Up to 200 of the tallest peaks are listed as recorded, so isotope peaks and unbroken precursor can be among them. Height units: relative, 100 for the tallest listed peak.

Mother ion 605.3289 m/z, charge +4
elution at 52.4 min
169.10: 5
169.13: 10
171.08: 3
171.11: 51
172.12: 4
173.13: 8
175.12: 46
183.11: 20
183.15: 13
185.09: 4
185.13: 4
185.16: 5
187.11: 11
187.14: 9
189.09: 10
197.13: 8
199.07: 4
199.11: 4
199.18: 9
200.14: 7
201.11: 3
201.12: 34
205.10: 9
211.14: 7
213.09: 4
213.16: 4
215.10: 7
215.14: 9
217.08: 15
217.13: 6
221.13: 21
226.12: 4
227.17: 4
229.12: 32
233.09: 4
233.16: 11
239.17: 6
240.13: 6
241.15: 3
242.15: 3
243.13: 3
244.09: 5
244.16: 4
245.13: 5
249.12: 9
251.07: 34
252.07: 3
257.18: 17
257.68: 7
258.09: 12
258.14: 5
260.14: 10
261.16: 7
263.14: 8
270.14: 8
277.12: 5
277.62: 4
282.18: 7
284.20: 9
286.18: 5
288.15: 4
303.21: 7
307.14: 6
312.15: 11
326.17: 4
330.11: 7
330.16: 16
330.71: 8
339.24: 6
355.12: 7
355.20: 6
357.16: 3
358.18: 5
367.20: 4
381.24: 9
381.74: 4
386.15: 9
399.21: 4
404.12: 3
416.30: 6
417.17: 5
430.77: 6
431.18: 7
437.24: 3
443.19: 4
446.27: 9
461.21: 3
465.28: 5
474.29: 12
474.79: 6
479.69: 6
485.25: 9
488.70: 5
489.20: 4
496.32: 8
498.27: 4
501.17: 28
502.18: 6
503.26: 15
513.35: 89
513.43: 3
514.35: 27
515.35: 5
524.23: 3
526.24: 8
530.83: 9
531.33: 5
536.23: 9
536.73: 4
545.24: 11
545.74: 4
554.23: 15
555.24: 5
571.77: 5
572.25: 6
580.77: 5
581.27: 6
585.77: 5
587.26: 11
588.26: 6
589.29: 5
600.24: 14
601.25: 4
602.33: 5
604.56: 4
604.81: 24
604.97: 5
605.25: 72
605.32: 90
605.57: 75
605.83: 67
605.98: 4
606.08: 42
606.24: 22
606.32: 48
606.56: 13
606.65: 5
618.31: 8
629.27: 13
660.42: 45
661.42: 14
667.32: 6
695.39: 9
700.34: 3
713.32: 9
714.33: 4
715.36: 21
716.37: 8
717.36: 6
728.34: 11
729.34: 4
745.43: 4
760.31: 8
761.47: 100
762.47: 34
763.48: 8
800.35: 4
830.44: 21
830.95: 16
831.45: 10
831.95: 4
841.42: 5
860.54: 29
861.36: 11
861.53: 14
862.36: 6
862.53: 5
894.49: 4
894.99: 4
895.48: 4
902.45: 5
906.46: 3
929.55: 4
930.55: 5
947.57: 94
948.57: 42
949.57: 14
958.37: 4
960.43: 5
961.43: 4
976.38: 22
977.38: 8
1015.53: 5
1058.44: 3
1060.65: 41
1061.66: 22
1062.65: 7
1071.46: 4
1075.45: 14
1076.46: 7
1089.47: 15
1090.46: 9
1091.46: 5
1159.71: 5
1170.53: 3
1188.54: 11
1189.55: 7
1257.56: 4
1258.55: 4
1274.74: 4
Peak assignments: 175.12 is y1, 303.21 is y2, 416.30 is y3, 513.35 is y4, 257.18 is y4++, 660.42 is y5, 330.71 is y5++, 761.47 is y6, 381.24 is y6++, 860.54 is y7, 430.77 is y7++, 947.57 is y8, 474.29 is y8++, 1060.65 is y9, 530.83 is y9++, 1159.71 is y10, 1274.74 is y11, 830.44 is y14++, 894.49 is y15++, 171.11 is b2, 284.20 is b3, 286.18 is y2-NH3, 200.14 is y3-NH3++, 496.32 is y4-NH3, 929.55 is y8-H2O, 930.55 is y8-NH3, 465.28 is y8-H2O++, 169.10 is internal SV-H2O, 173.13 is internal LS-CO, 183.11 is internal LS-H2O, 183.15 is internal PI-CO, 185.16 is internal VL-CO, 187.11 is internal SV, 189.09 is internal DT-CO, 199.07 is internal DT-H2O, 199.18 is internal IL-CO, 201.12 is internal LS, 205.10 is internal TM-CO, 211.14 is internal PI, 213.16 is internal VL, 215.10 is internal DV, 217.08 is internal DT, 217.13 is internal FP-CO, 221.13 is internal TF-CO, 227.17 is internal IL, 229.12 is internal LD, 233.09 is internal TM, 244.09 is internal QD, 245.13 is internal FP, 249.12 is internal TF, 258.09 is internal PC(cam), 260.14 is internal MK, 270.14 is internal SVT-H2O, 288.15 is internal SVT, 312.15 is internal LDT-H2O, 330.16 is internal LDT, 339.24 is internal PIK, 386.15 is internal PC(cam)Q, 404.12 is internal C(cam)QD, 461.21 is internal LDTM, 501.17 is internal PC(cam)QD, 600.24 is internal PC(cam)QDV, 713.32 is internal PC(cam)QDVL, 172.12 is b2 13C, 257.68 is y4++ 13C, 381.74 is y6++ 13C, 474.79 is y8++ 13C, 502.18 is internal PC(cam)QD 13C, 514.35 is y4 13C, 515.35 is y4 13C2, 531.33 is y9++ 13C, 661.42 is y5 13C, 714.33 is internal PC(cam)QDVL 13C, 762.47 is y6 13C, 763.48 is y6 13C2, 830.95 is y14++ 13C, 831.45 is y14++ 13C2, 861.53 is y7 13C, 862.53 is y7 13C2, 894.99 is y15++ 13C, 948.57 is y8 13C, 949.57 is y8 13C2, 1061.66 is y9 13C
Proposed peptide: GILDTMKPC(cam)QDVLSVTFPIKR
Match probability: 0.99
Modifications: carbamidomethylation on C9
Monoisotopic mass: 2417.2811 Da
Precursor mass error: +2.2 ppm
Bonds covered: 15 of 20
Observed mass: 2417.286 Da
Order taken from the database: G1-I2, D4-M6, P8-Q10

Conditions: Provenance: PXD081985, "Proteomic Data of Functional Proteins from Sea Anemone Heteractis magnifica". Cleaved with trypsin. Fragmentation by HCD; spectra measured on Q Exactive.